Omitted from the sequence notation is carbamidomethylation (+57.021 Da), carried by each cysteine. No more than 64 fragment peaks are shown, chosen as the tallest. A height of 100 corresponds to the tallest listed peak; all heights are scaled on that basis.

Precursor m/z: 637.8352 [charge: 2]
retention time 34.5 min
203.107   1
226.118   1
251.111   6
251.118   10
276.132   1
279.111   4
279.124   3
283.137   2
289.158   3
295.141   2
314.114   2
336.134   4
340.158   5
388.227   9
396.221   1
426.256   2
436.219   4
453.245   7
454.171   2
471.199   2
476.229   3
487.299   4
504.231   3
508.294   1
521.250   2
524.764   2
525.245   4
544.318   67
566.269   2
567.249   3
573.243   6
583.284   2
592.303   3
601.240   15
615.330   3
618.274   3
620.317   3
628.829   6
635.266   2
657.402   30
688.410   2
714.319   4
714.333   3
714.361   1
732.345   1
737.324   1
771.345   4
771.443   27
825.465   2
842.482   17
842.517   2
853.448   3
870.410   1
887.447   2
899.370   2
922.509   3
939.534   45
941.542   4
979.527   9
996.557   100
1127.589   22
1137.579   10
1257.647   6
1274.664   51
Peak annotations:
289.158	y2+ +NR
388.227	y3+ +V
487.299	y4+ +V
544.318	y5+ +G
657.402	y6+ +L
771.443	y7+ +N
842.482	y8+ +A
939.534	y9+ +P
996.557	y10+ +G
1127.589	y11+ +M
279.111	b2+ +FM
336.134	b3+ +G
504.231	b5+ +PA
618.274	b6+ +N
887.447	b9+ +LGV
825.465	y8-NH3+
922.509	y9-NH3+
979.527	y10-NH3+
601.240	b6-NH3+
714.333	b7-NH3+
771.345	b8-NH3+
870.410	b9-NH3+
251.118	a2+
476.229	a5+
628.829	precursor-H2O++
1274.664	precursor+
226.118	int(GPA)
283.137	int(PAN)
340.158	int(GPAN)
396.221	int(PANL)
453.245	int(PANLG)
First choice: FMGPANLGVVNR 0.99
Elemental formula: C56H91N17O15S; Calculated mass: 1273.6601 Da; Precursor error: -3.4 ppm; Matched intensity: 84%; Backbone bonds with an ion: 10 of 11; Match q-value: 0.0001; Protein's organism: Caulobacter vibrioides; Precursor neutral mass: 1273.656 Da; Stretches of unproven order: N11-R12

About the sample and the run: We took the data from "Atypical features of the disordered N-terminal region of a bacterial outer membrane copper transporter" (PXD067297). Material from Caulobacter vibrioides NA1000 was analysed. Experimental condition: strain: NA1000; medium: PYE. Digested with trypsin. MS instrument: timsTOF Pro.